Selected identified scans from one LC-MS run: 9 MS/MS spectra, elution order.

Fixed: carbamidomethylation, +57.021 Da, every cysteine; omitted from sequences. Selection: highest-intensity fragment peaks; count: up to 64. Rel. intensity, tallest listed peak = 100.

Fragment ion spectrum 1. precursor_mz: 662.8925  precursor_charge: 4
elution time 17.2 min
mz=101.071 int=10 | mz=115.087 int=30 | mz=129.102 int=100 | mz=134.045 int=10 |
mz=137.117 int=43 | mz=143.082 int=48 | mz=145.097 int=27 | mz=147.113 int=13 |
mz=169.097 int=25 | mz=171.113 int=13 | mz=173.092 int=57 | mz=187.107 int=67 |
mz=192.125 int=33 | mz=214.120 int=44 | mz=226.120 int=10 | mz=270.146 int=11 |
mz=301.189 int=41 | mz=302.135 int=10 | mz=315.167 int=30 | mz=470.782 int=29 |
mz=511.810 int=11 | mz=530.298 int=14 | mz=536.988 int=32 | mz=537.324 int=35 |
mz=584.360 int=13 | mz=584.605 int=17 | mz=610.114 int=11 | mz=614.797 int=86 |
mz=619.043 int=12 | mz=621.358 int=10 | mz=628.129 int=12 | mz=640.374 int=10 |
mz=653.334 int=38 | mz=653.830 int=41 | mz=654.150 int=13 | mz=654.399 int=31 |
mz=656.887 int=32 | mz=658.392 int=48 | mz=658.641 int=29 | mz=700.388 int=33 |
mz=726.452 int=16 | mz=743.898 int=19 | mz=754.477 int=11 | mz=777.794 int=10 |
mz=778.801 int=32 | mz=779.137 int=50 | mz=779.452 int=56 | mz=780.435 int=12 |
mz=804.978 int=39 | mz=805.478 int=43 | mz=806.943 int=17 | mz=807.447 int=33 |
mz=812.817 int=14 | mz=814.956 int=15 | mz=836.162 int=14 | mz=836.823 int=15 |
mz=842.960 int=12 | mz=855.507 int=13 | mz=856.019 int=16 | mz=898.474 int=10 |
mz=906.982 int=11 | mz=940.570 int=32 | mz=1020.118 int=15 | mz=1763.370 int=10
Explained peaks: 129.102 = y1-H2O; 187.107 = y2-NH3; 779.137 = y24+++ M+1; 143.082 = b2; 658.392 = y7; 214.120 = b3; 805.478 = y17++ M+1; 301.189 = y3; 804.978 = y17++; 537.324 = y17+++ M+1; 656.887 = y14++; 778.801 = y24+++; 536.988 = y17+++; 940.570 = y10; 315.167 = b4; 115.087 = a2; 470.782 = y10++; 658.641 = prec-NH3++++; 836.162 = y26+++; 530.298 = y6; 855.507 = y18++; 147.113 = y1; 511.810 = b11-H2O++; 270.146 = internal ATP; 640.374 = y7-H2O; 621.358 = y13++
Top hit: AAATPAKKTVTPAKAVTTPGKKGATPGK
How sure: good, 90%
Mods: none
Chemical formula: C117H206N34O35
Monoisotopic mass: 2647.5385 Da
Precursor error: +0.9 ppm
From protein: Nucleolin (NCL, P19338)
Location: 89-116
Protein's organism: Homo sapiens

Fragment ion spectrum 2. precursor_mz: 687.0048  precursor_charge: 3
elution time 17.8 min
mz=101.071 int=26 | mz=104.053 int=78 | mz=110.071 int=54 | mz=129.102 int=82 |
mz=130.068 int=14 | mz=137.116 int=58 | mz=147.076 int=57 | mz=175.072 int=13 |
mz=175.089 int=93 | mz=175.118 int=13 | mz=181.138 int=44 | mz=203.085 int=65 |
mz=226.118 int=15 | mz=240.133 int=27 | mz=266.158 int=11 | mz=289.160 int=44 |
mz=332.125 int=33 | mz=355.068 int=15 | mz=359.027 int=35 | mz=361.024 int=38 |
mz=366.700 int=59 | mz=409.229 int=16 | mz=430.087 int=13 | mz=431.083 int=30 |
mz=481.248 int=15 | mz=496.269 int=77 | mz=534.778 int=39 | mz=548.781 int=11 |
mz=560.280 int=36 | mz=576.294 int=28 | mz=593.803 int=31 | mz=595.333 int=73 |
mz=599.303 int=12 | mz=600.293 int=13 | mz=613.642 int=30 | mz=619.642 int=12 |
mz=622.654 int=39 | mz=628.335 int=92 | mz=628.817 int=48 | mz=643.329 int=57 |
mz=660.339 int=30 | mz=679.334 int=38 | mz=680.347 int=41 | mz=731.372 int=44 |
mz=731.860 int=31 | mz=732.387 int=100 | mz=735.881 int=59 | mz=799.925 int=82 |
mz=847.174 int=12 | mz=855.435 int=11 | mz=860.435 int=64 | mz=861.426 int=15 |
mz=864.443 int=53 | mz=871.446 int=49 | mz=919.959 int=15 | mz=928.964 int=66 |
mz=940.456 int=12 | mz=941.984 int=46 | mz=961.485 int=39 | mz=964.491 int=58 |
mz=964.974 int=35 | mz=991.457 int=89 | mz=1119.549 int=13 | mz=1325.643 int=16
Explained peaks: 175.089 = a2; 991.457 = y8; 799.925 = y13++; 104.053 = imm. M; 928.964 = y15++; 203.085 = b2; 860.435 = y7; 735.881 = y12++; 964.491 = y16++; 643.329 = y5-NH3; 110.071 = imm. H; 864.443 = y14++; 628.817 = y10++; 289.160 = y2; 731.372 = y6; 534.778 = b9++; 679.334 = y11++; 560.280 = y9++; 332.125 = b3; 660.339 = y5; 919.959 = y15-H2O++; 175.118 = y1; 1119.549 = y9; 600.293 = b10++; 940.456 = b8; 619.642 = y15+++; 266.158 = internal HK; 855.435 = y14-H2O++
Top hit: MAEEKLTHKMEANKENR
How sure: firm, 99%
Mods: none
Chemical formula: C84H143N27O29S2
Monoisotopic mass: 2057.9986 Da
Precursor error: -2.9 ppm
From protein: Stathmin (STMN1, P16949)
Location: 96-112
Protein's organism: Homo sapiens

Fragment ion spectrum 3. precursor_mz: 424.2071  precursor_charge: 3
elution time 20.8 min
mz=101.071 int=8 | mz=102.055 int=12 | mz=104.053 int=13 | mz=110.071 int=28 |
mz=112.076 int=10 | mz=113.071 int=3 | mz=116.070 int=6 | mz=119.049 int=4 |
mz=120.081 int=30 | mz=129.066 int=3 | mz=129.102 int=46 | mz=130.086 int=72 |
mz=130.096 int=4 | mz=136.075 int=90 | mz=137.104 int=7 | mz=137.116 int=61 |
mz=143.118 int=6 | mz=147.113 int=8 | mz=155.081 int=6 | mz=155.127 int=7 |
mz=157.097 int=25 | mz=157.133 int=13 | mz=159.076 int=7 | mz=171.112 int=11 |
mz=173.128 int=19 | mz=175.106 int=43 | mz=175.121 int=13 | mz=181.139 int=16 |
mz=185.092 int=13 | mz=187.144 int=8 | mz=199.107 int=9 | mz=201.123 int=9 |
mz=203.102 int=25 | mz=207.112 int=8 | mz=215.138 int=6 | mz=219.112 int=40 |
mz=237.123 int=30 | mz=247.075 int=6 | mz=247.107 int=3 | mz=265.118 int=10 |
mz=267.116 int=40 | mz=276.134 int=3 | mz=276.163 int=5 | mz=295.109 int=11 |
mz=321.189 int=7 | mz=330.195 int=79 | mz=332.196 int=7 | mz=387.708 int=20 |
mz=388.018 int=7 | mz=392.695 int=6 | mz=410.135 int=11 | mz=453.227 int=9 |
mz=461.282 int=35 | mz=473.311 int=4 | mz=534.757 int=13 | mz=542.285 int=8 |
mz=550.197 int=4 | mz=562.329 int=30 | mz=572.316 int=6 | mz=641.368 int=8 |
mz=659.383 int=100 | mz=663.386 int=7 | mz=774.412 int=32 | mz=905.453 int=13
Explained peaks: 659.383 = y6; 136.075 = imm. Y; 330.195 = y6++; 175.106 = a2; 267.116 = internal YM-CO; 461.282 = y4; 774.412 = y7; 562.329 = y5; 237.123 = internal TY-CO; 203.102 = b2; 387.708 = y7++; 104.053 = imm. M; 905.453 = y8; 175.121 = y1; 534.757 = y9++; 185.092 = b2-H2O; 410.135 = internal YMD; 171.112 = internal PT-CO; 295.109 = internal YM; 265.118 = internal TY; 453.227 = y8++; 199.107 = internal PT; 641.368 = y6-H2O; 159.076 = internal TG; 321.189 = y6-H2O++; 247.075 = internal MD; 276.163 = y2; 247.107 = internal TY-H2O
Top hit: TTYMDPTGKTR
How sure: firm, 99%
Mods: none
Chemical formula: C53H87N15O19S
Monoisotopic mass: 1269.6023 Da
Precursor error: -2.3 ppm
From protein: ADP-sugar pyrophosphatase (NUDT5, Q9UKK9)
Location: 34-44
Protein's organism: Homo sapiens

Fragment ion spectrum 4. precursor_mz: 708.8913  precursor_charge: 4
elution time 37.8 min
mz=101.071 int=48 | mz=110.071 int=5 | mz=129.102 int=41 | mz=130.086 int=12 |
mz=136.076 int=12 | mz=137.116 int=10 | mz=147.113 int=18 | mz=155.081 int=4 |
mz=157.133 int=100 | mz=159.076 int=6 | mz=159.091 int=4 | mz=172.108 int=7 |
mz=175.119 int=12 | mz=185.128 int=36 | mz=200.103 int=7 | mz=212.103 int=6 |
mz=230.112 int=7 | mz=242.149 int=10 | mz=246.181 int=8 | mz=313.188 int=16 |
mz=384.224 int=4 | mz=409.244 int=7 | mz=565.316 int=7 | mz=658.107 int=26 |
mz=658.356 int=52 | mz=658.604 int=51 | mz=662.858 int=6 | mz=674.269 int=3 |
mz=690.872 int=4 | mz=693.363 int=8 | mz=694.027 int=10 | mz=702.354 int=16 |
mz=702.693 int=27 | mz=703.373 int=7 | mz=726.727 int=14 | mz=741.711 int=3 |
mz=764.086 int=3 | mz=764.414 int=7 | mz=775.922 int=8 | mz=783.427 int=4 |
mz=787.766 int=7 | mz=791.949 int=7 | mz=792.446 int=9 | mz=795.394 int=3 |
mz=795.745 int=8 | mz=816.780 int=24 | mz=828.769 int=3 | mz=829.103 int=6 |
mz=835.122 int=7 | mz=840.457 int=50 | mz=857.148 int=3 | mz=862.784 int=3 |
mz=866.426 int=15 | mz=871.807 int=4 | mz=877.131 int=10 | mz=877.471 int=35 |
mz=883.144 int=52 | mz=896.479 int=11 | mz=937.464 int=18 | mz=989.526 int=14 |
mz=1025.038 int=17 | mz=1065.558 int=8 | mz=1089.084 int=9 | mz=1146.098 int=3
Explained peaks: 157.133 = a2; 883.144 = y24+++; 840.457 = y23+++; 101.071 = imm. Q; 129.102 = y1-H2O; 185.128 = b2; 816.780 = y22+++; 147.113 = y1; 937.464 = y8; 1025.038 = y18++; 313.188 = b3; 702.354 = y12-H2O++; 866.426 = y7; 989.526 = y17++; 136.076 = imm. Y; 130.086 = y1-NH3; 896.479 = y16++; 242.149 = internal LQ; 1089.084 = y19++; 1065.558 = y9; 246.181 = y2; 764.414 = y20+++ M+1; 200.103 = internal QA; 409.244 = y3; 230.112 = internal ASA; 787.766 = y21+++; 172.108 = internal QA-CO; 212.103 = internal ASA-H2O; 159.076 = internal AS; 159.091 = imm. W; 384.224 = b4; 862.784 = b24+++; 795.394 = y6; 764.086 = y20+++
Top hit: ALQASALKAWGGKKENLKAAQEEYVK via the M+1 peak
How sure: good, 90%
Mods: none
Chemical formula: C127H207N35O38
Monoisotopic mass: 2830.5341 Da
From protein: Fructose-bisphosphate aldolase A (ALDOA, P04075)
Location: 305-330
Protein's organism: Homo sapiens

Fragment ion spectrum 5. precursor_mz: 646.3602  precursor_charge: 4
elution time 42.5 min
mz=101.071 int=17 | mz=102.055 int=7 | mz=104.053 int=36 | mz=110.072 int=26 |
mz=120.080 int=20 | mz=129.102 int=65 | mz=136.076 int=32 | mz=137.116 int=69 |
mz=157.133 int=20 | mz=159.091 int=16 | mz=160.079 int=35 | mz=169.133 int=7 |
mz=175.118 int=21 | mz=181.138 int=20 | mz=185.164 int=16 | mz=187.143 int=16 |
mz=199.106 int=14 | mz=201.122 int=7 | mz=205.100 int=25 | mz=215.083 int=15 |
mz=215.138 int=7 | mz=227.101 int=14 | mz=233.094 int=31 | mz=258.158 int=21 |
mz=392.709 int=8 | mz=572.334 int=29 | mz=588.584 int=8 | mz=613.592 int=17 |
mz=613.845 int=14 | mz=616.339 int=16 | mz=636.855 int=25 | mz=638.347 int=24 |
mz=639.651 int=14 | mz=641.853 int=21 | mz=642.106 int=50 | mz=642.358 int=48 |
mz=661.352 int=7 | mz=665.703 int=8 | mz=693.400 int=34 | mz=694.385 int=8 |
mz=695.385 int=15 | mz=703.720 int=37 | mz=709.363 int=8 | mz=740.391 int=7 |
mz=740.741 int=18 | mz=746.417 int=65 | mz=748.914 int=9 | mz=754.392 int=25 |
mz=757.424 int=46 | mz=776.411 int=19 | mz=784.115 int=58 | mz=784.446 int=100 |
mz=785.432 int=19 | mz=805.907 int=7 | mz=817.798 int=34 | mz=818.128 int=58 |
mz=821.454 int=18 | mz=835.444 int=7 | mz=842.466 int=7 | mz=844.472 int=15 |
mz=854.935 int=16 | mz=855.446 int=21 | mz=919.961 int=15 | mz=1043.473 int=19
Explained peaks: 784.446 = y20+++ M+1; 746.417 = y19+++; 818.128 = y21+++ M+1; 784.115 = y20+++; 642.106 = prec-NH3++++; 642.358 = prec-NH3++++ M+1; 757.424 = y13++; 703.720 = y18+++; 104.053 = imm. M; 693.400 = y12++; 817.798 = y21+++; 233.094 = b2; 572.334 = y10++; 205.100 = a2; 636.855 = y11++; 175.118 = y1; 641.853 = prec-H2O++++; 855.446 = b7-H2O; 101.071 = imm. Q; 215.083 = b2-H2O; 748.914 = y13-NH3++; 665.703 = y17+++; 102.055 = imm. E
Top hit: MTLKNREPVQLETLSIRGNNIR
How sure: good, 90%
Mods: none
Chemical formula: C109H192N36O34S
Monoisotopic mass: 2581.4122 Da
Precursor error: -0.2 ppm
From protein: Small nuclear ribonucleoprotein Sm D1 (SNRPD1, P62314)
Location: 45-66
Protein's organism: Homo sapiens

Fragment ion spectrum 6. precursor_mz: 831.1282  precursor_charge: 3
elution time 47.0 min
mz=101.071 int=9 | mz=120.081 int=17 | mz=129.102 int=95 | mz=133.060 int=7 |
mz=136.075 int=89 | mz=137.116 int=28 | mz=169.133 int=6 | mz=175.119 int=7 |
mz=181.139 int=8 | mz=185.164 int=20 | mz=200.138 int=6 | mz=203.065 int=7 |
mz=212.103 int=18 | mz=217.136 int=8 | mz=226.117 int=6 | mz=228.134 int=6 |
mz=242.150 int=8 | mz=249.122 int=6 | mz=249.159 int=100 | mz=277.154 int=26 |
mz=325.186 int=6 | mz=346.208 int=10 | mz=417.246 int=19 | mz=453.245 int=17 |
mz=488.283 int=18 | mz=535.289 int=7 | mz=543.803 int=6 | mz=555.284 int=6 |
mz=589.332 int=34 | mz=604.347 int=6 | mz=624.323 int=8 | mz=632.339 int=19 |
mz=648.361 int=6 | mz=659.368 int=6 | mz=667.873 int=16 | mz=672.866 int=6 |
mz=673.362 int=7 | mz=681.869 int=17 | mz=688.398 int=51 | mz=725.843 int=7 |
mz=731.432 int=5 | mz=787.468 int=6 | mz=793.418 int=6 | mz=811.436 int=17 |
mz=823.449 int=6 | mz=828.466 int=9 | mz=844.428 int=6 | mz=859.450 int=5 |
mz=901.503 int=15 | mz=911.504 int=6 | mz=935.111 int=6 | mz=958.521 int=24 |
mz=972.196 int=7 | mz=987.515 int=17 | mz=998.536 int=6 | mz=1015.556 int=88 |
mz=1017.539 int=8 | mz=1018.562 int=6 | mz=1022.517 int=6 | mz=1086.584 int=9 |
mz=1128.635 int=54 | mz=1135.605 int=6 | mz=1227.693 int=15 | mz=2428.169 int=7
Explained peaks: 249.159 = a2; 129.102 = y1-H2O; 136.075 = imm. Y; 1015.556 = y11; 1128.635 = y12; 688.398 = y7; 589.332 = y6; 277.154 = b2; 958.521 = y10; 632.339 = b10++; 417.246 = y4; 212.103 = internal PN; 488.283 = y5; 453.245 = internal PNLQ; 681.869 = b11++; 811.436 = b6; 1227.693 = y13; 901.503 = y9; 346.208 = y3; 101.071 = imm. Q; 242.150 = internal LQ; 535.289 = internal KDKY; 673.362 = b11-NH3++; 787.468 = y8; 793.418 = b6-H2O; 325.186 = internal PNL; 228.134 = internal NL; 648.361 = b5; 200.138 = y2-H2O; 672.866 = b11-H2O++; 998.536 = y11-NH3; 1022.517 = b8; 1135.605 = b9
Top hit: YIKDKYPNLQVIGGNVVTAAQAK via the M+1 peak
How sure: good, 90%
Mods: none
Chemical formula: C113H184N30O33
Monoisotopic mass: 2489.3642 Da
From protein: Inosine-5'-monophosphate dehydrogenase 2 (IMPDH2, P12268)
Location: 289-311
Protein's organism: Homo sapiens

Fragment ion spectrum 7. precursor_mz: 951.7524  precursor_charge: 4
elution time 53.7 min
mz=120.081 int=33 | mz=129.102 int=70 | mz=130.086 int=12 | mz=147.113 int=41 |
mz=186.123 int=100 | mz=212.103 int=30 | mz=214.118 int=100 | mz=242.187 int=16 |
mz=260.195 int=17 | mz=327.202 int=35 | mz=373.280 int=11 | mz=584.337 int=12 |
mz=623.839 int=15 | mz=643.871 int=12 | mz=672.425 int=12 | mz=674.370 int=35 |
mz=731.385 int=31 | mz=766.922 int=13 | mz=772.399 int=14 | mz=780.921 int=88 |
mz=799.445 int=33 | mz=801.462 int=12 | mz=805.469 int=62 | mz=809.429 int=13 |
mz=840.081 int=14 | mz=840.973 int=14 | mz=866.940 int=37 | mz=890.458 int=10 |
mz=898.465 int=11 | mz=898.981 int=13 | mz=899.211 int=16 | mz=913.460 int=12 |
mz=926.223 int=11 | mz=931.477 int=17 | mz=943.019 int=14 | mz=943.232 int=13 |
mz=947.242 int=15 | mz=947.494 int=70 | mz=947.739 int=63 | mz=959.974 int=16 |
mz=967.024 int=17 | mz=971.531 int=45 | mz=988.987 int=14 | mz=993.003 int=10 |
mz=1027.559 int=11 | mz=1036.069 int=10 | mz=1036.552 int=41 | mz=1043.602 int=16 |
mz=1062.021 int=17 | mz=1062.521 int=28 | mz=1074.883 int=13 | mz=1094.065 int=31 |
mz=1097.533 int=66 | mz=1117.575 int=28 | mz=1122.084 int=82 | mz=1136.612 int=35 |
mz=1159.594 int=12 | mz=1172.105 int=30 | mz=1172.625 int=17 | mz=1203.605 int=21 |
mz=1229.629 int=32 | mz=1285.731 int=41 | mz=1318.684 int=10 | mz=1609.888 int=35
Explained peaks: 214.118 = b2; 186.123 = a2; 780.921 = b14++; 1122.084 = y21++; 947.494 = prec-NH3++++ M+1; 129.102 = y1-H2O; 1097.533 = b21++; 947.739 = prec-NH3++++ M+2; 805.469 = y14++; 971.531 = y18++; 1285.731 = y11; 147.113 = y1; 866.940 = b16++; 1609.888 = y14; 327.202 = b3; 674.370 = b12++; 120.081 = imm. F; 1229.629 = b11-NH3; 731.385 = b13++; 212.103 = internal PN; 1062.521 = b20++ M+1; 1172.625 = y10; 1062.021 = b20++; 260.195 = y2; 931.477 = b17++; 1043.602 = y9; 959.974 = b18++; 242.187 = y2-H2O; 623.839 = b11++; 947.242 = prec-NH3++++; 772.399 = b14-NH3++; 943.019 = y17++; 840.081 = b24+++; 840.973 = y15++; 809.429 = b15++; 801.462 = y7; 672.425 = y6; 1159.594 = y32+++; 130.086 = y1-NH3; 584.337 = b5; 373.280 = y3; 1036.069 = y19++
Top hit: NVIKEKYGKDATNVGDEGGFAPNILENKEGLELLK via the M+1 peak
How sure: good, 90%
Mods: none
Chemical formula: C168H272N44O56
Monoisotopic mass: 3801.9789 Da
From protein: Alpha-enolase (ENO1, P06733)
Location: 194-228
Protein's organism: Homo sapiens

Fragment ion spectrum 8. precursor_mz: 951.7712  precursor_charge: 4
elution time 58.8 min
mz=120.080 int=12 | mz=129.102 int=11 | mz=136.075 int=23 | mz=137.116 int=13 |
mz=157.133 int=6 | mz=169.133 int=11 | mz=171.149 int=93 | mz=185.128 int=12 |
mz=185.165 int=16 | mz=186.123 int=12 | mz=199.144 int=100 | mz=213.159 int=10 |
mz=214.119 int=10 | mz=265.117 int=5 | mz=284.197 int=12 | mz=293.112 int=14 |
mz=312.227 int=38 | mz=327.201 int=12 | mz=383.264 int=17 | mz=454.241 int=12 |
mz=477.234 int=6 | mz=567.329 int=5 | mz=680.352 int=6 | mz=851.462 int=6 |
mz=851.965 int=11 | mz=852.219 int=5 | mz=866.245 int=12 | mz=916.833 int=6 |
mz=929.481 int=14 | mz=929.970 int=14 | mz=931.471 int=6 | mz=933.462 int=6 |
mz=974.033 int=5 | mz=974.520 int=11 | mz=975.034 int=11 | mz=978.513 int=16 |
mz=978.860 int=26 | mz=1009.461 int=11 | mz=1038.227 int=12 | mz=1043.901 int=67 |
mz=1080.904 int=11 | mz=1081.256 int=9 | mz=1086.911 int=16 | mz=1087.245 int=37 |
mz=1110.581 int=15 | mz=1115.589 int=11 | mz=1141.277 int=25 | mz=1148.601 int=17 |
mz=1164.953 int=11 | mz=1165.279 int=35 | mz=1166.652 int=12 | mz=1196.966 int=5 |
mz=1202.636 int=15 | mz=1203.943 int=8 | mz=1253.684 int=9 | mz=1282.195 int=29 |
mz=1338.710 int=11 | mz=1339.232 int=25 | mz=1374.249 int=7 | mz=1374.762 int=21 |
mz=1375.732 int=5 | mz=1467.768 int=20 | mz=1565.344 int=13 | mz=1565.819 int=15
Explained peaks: 199.144 = b2; 171.149 = a2; 1043.901 = y28+++; 312.227 = b3; 1087.245 = y29+++ M+1; 1165.279 = y31+++ M+1; 1282.195 = y23++; 1141.277 = y30+++; 136.075 = imm. Y; 383.264 = b4; 185.165 = internal VL-CO; 978.513 = y26+++; 1086.911 = y29+++; 1110.581 = y19++; 1202.636 = y32+++; 293.112 = internal YE; 1565.344 = y28++; 186.123 = internal GK; 454.241 = internal PVWA; 284.197 = internal VLA; 185.128 = internal LA; 1164.953 = y31+++; 1338.710 = y24++; 129.102 = y1-H2O; 213.159 = internal VL; 1253.684 = y22++; 1374.249 = y25++; 477.234 = internal LAYE; 157.133 = internal LA-CO; 974.033 = y16++; 567.329 = internal PVWAI; 265.117 = internal YE-CO
Top hit: VVLAYEPVWAIGTGKTATPQQAQEVHEKLRGWLK
How sure: good, 90%
Mods: none
Chemical formula: C175H275N47O48
Monoisotopic mass: 3803.0523 Da
Precursor error: +0.9 ppm
From protein: Triosephosphate isomerase (TPI1, P60174)
Location: 161-194
Protein's organism: Homo sapiens

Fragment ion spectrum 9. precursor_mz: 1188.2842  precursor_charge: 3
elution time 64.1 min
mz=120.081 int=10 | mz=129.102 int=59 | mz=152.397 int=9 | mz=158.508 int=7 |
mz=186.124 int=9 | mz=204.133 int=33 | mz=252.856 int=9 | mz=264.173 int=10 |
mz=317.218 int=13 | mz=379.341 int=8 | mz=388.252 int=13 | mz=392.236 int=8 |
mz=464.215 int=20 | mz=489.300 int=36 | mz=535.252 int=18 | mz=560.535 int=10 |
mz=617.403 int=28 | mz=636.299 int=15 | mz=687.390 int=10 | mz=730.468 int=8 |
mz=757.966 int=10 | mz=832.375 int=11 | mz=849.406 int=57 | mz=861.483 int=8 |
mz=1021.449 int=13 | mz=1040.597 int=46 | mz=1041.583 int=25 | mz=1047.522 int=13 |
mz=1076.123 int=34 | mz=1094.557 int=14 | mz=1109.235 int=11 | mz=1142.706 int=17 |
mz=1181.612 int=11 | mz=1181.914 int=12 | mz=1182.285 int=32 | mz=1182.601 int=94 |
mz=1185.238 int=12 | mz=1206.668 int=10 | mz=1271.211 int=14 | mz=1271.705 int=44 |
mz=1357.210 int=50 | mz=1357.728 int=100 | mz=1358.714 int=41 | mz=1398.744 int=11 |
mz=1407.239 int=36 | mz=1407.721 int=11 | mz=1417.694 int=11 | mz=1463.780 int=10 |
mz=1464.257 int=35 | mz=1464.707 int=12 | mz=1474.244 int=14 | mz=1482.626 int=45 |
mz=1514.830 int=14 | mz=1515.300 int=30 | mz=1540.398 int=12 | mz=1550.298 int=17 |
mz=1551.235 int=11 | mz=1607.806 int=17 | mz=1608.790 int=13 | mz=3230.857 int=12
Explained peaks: 129.102 = y1-H2O; 849.406 = b8; 1357.210 = y26++; 1040.597 = y19++; 1482.626 = b15; 1271.705 = y24++ M+1; 489.300 = y5; 1076.123 = y20++; 204.133 = y2; 1182.285 = prec-NH3+++; 617.403 = y6; 464.215 = b4; 535.252 = b5; 1142.706 = y11; 636.299 = b6; 1271.211 = y24++; 1021.449 = b10; 317.218 = y3; 388.252 = y4; 1464.707 = b28-NH3++; 832.375 = b8-NH3; 1463.780 = y28++; 120.081 = imm. F; 1206.668 = y23++; 186.124 = y2-H2O; 730.468 = y7
Top hit: YGKDATNVGDEGGFAPNILENKEGLELLKTAIGK via the M+1 peak
How sure: good, 90%
Mods: none
Chemical formula: C157H253N41O53
Monoisotopic mass: 3560.8362 Da
From protein: Alpha-enolase (ENO1, P06733)
Location: 200-233
Protein's organism: Homo sapiens

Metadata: Species sampled: Homo sapiens. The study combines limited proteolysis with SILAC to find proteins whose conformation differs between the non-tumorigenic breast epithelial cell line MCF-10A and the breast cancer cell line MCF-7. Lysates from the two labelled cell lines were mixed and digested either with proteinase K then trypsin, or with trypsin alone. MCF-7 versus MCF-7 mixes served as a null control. Experimental condition: material: cell lysate; method: SILAC, Q Exactive; silac pair: MCF-10A vs MCF-7. The digest was prepared with trypsin. Ions fragmented via HCD.